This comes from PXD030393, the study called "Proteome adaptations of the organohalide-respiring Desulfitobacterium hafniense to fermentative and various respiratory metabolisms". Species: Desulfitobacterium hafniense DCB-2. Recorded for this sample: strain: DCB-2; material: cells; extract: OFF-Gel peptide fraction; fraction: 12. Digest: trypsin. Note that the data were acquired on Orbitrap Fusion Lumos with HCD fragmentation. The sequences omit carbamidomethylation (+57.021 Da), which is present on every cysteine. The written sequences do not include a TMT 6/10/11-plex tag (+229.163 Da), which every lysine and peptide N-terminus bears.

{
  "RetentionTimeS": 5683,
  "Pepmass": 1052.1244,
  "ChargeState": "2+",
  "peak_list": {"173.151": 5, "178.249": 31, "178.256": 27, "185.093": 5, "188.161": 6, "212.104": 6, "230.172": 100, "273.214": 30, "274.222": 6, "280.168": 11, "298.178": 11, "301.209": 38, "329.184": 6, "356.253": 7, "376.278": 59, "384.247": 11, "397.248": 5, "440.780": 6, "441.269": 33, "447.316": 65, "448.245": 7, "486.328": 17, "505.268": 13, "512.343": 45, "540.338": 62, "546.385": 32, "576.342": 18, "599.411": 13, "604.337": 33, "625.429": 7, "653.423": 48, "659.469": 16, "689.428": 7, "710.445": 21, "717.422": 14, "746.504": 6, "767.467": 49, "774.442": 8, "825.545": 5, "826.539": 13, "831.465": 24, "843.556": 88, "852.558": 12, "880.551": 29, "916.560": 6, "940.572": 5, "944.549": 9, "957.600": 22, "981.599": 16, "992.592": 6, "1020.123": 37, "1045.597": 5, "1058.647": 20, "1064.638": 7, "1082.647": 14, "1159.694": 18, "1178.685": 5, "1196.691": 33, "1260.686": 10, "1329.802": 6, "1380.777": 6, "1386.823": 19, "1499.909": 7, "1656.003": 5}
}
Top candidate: AM[Oxidation]GVIGGITTNPSLVAK 99%
Molecular formula: C87[13C]8H165N21[15N]2O27S | Error: +8.0 ppm | Intensity explained: 84% | Source protein: Probable transaldolase (tal, B8FZ81) | Taxon: Desulfitobacterium hafniense | Measured neutral mass: 2102.234 Da | Cleavage: one end was not made by the enzyme | Order not shown by the fragments: none
Fragment assignments: 185.093 int PS; 212.104 int NP; 230.172 whole tag; 273.214 a1; 280.168 int PSL-18; 298.178 int PSL; 301.209 b1; 329.184 int GGIT; 376.278 y1; 384.247 b2-64; 397.248 int PSLV; 441.269 b3-64; 447.316 y2; 448.245 b2; 505.268 b3; 540.338 b4-64; 546.385 y3; 576.342 a4; 604.337 b4; 653.423 b5-64; 659.469 y4; 689.428 a5; 710.445 b6-64; 717.422 b5; 746.504 y5; 767.467 b7-64; 774.442 b6; 825.545 y6-18; 831.465 b7; 843.556 y6; 880.551 b8-64; 916.560 a8; 940.572 y7-17; 944.549 b8; 957.600 y7; 981.599 b9-64; 1020.123 parent-64(2+); 1045.597 b9; 1058.647 y8; 1082.647 b10-64; 1159.694 y9; 1196.691 b11-64; 1260.686 b11; 1329.802 y11; 1380.777 b13-64; 1386.823 y12; 1499.909 y13; 1656.003 y15